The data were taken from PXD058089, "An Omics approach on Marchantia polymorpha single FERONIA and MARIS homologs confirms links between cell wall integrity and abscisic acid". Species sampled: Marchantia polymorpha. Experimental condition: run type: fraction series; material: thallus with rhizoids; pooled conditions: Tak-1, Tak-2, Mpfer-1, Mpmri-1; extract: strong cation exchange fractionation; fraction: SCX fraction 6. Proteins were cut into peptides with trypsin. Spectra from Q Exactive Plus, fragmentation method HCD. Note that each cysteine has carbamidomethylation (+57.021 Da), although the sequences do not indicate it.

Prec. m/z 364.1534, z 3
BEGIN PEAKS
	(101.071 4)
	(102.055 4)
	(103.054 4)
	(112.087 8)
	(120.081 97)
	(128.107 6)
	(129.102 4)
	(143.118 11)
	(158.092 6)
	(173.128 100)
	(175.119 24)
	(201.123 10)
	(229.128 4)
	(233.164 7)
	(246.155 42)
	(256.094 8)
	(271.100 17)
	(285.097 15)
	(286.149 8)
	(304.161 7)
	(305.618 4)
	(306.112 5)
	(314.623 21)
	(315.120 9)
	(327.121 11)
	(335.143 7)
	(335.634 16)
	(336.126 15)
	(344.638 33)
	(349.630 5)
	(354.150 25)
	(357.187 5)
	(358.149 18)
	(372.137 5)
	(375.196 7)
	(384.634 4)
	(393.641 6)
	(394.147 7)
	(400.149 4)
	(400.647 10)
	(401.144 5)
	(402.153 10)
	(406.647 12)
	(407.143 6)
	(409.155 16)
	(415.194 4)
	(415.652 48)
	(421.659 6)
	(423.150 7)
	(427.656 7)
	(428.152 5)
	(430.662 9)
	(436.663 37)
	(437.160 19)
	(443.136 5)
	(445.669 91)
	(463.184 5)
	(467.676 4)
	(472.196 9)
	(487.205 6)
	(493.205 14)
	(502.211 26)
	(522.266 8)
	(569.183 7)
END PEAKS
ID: SLSDQFEAR plus a calcium ion in place of two protons (+37.947 Da), site not determined
Reliability: 90%
Source protein: Ribosomal protein L19 (AXG93_1062s1260, A0A176W4P0) | Protein's organism: Marchantia polymorpha
Peak assignments:
mz,ion
101.071,Imm-Q
102.055,Imm-E
112.087,Imm-R-NH3
120.081,Imm-F
158.092,y1-NH3
173.128,a2
175.119,y1
201.123,b2
229.128,y2-NH3
246.155,y2
335.143,y8+++
357.187,y3-H2O
358.149,prec-H2O+++
375.196,y3
393.641,y6-NH3++
402.153,y6++
436.663,y7-H2O++
437.160,y7-NH3++
445.669,y7++
493.205,y8-H2O++
502.211,y8++
522.266,y4
569.183,b5